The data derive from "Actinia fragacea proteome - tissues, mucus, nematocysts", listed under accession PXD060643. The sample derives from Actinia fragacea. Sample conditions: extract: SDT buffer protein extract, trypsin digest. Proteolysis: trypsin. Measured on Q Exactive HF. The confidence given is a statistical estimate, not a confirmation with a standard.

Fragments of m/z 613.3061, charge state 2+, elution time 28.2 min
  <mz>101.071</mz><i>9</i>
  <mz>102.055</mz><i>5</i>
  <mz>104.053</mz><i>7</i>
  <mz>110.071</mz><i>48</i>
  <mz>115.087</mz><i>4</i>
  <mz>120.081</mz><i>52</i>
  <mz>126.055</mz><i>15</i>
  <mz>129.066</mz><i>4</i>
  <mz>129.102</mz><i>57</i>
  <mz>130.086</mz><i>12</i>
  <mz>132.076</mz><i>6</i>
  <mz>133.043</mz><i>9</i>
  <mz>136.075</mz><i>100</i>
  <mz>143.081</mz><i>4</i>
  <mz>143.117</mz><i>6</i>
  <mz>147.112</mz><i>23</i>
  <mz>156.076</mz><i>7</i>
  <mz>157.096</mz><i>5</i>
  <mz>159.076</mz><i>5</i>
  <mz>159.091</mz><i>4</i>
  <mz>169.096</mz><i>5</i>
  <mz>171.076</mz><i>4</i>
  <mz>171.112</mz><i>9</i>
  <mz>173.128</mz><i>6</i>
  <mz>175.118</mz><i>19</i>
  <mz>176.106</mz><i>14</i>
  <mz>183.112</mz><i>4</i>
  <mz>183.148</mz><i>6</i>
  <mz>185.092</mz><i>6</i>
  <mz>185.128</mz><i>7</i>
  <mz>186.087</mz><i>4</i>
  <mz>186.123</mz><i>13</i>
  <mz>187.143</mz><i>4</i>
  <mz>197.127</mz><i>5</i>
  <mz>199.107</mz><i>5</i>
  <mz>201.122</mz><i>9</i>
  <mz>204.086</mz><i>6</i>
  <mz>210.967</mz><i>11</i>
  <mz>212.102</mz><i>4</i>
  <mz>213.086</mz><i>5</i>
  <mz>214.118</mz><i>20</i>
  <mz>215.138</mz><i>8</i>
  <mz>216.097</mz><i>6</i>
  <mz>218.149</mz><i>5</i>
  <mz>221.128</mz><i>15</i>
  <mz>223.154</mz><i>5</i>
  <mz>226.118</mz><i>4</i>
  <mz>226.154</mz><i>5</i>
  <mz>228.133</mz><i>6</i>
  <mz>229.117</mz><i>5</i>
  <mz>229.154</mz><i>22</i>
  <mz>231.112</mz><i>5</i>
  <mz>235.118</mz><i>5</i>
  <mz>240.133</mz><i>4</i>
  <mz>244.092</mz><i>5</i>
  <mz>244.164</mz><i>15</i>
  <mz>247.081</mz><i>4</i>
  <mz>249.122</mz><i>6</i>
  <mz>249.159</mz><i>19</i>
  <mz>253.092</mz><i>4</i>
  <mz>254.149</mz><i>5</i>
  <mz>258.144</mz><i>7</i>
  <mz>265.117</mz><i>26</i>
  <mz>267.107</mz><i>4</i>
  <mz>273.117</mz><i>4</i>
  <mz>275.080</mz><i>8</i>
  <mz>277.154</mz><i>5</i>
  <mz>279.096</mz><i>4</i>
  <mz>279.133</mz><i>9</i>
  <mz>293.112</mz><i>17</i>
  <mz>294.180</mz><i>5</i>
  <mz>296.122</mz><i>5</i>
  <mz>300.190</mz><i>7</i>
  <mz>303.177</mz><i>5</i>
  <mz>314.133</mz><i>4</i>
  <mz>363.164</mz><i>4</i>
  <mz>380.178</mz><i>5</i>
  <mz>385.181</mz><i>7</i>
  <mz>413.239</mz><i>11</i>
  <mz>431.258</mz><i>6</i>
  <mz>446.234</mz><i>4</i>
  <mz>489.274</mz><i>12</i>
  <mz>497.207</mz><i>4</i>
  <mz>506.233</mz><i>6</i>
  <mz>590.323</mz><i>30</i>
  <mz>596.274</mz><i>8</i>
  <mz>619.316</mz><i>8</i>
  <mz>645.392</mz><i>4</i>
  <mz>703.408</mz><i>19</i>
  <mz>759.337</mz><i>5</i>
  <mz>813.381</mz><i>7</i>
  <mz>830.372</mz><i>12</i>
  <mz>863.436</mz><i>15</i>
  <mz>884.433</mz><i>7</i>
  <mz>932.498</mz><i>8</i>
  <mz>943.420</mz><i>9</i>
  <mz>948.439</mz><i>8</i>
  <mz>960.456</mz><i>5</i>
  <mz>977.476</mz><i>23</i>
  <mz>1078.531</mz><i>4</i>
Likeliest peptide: FTNC[Carbamidomethyl]LTSVQR
Estimated confidence: high
Formula: C51H84N16O17S
Theoretical neutral mass: 1224.5921 Da
Precursor mass error: +4.5 ppm
Share of listed intensity explained: 22%
Cleavages seen: 8 of 9
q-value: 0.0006
From protein: Protein FAM92A-like (LOC116289680, A0A6P8H7T8)
Protein positions: 77-86
Measured neutral mass: 1224.598 Da
Order not fixed by the main ion series: S7-V8
Labelled peaks: y1 175.12, y2 303.18, y4 489.27, y5 590.32, y6 703.41, y7 863.44, y8 977.48, y9 1078.53, b2 249.12, b3 363.16, y8-NH3 960.46, b2-H2O 231.11, a2 221.13, immonium Q 101.07, immonium F 120.08, immonium C(cam) 133.04